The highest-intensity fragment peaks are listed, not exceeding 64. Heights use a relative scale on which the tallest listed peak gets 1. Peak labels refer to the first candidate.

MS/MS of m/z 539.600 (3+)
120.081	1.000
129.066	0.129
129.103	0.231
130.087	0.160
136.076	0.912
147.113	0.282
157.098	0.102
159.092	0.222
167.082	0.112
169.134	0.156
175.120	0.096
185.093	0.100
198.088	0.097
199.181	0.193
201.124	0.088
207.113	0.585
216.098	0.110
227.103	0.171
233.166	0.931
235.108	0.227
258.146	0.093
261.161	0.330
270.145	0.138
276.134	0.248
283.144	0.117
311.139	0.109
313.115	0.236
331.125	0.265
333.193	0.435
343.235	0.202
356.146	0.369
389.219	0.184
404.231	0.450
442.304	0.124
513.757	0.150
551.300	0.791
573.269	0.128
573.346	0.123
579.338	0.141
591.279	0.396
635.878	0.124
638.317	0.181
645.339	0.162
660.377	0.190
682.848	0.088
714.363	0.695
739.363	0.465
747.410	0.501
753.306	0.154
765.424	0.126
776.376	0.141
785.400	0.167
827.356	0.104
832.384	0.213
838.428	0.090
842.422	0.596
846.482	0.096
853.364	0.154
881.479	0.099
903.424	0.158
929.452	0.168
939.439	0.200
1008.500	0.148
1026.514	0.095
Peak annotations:
imm F	120.081
int. GA	129.066
y1-H2O	129.103
y1-NH3	130.087
imm Y	136.076
y1	147.113
int. PS-CO	157.098
imm W	159.092
int. PS-H2O	167.082
int. PS	185.093
int. QS-H2O	198.088
int. AY-CO	207.113
int. QS	216.098
a2	233.166
int. AY	235.108
b2	261.161
int. FQ	276.134
int. YF-CO	283.144
int. YF	311.139
int. QSD-H2O	313.115
int. QSD	331.125
y2	333.193
b3	389.219
y3	404.231
y9++	513.757
y4	551.300
b5-H2O	573.269
b5	591.279
y5	714.363
y6	785.400
b8	832.384
y7	842.422
b9	903.424
y8	929.452
y9-H2O	1008.500
y9	1026.514
Candidate: LFQSDPSGAYFAWK (prob. 99%)
Mods: none
Calculated mass: 1615.7671 Da
Intensity explained: 70%
Bonds covered: 11 of 13
Organism: Homo sapiens
Order not shown by the fragments: L1-F2, S4-D5

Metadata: organism=Homo sapiens. Fragmentation mode: HCD.